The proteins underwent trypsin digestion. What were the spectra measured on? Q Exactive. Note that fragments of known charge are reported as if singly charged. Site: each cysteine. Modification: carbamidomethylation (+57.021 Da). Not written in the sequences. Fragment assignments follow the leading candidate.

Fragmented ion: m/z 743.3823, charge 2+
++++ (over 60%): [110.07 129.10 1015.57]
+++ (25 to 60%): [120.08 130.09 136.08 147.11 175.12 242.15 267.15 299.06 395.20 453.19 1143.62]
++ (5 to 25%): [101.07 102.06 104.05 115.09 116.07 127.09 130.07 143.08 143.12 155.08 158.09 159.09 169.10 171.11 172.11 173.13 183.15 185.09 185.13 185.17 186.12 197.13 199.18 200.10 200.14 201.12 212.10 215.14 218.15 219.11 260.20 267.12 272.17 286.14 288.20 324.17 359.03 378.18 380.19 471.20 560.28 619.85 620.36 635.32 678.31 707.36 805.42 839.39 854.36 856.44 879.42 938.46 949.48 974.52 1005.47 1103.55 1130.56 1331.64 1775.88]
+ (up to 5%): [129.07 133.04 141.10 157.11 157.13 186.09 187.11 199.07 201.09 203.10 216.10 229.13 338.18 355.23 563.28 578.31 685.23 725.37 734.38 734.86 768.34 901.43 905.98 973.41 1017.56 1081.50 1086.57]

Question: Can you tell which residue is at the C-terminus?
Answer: K, that is, lysine.

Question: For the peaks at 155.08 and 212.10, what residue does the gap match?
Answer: Measured gap 57.02 versus residue mass 57.02: a match to glycine (G).

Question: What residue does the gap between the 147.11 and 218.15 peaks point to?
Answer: The gap comes to 71.04. The residue that fits is alanine (A), residue mass 71.04.

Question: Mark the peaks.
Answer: 104.05 [immonium M], 127.09 [a2], 129.10 [y1-H2O], 130.09 [y1-NH3], 133.04 [immonium C(cam)], 147.11 [y1], 155.08 [b2], 200.14 [y2-H2O], 201.12 [y2-NH3], 212.10 [b3], 218.15 [y2], 453.19 [b6-H2O], 471.20 [b6], 560.28 [y5-H2O], 635.32 [y6], 734.86 [parent-NH3^2], 805.42 [y8], 1015.57 [y10], 1143.62 [y12]

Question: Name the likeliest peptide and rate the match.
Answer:
1. GPGMGAPLAVGCTVAK [99%]

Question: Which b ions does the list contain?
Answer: b2, b3 and b6.

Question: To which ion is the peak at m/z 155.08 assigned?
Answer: For m/z 155.08, the assignment is b2: the first 2 residues (GP), charge 1+.

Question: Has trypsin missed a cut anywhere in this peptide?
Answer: It has none.